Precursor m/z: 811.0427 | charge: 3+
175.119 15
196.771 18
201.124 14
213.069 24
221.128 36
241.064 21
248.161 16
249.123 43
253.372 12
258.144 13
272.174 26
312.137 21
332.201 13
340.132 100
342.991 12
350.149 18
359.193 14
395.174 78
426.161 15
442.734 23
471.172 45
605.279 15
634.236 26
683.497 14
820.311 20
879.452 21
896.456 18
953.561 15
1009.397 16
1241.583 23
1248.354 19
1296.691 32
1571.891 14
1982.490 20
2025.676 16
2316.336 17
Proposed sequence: C(+39.99)PVMYWLSGLTC(+57.02)TEQNFITK
Confidence: 0.40
Competing matches: anything else, 0.60
Observed mass: 2430.106 Da
Annotated peaks:
213.069,a2
241.064,b2
248.161,y2
258.144,int LSG
312.137,a3
340.132,b3
359.193,int SGLT
471.172,b4
634.236,b5
820.311,b6
879.452,y7
1241.583,y10

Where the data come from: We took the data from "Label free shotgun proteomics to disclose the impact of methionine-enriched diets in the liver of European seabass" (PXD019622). The sample derives from Dicentrarchus labrax. Sample conditions: material: liver; time: 85 days of feeding. Proteolysis was carried out with trypsin. Instrument for these spectra: Q Exactive.